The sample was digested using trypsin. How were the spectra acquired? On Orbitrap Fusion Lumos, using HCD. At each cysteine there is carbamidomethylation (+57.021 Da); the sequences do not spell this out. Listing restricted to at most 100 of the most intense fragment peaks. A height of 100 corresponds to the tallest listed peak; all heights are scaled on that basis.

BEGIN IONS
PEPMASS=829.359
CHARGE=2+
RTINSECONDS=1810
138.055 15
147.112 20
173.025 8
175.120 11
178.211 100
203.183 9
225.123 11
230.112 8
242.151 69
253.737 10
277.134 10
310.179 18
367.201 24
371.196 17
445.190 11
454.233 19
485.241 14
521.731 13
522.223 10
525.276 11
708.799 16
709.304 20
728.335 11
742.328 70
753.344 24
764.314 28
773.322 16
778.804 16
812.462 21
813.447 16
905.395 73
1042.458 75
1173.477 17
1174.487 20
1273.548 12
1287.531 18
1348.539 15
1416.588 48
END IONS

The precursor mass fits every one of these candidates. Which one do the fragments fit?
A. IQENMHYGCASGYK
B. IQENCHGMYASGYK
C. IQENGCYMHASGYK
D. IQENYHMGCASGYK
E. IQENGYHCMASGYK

A

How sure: 0.99
Peak assignments:
y(1): 147.112
b(2)-NH3: 225.123
b(2): 242.151
y(2): 310.179
y(3): 367.201
b(3): 371.196
y(4): 454.233
b(4): 485.241
y(9)++: 521.731
y(5): 525.276
y(12)++: 708.799
y(12)++ isotope: 709.304
y(7): 742.328
b(6): 753.344
y(13)-NH3++: 764.314
y(8): 905.395
y(9): 1042.458
y(10): 1173.477
y(10) isotope: 1174.487
y(11): 1287.531
b(12): 1348.539
y(12): 1416.588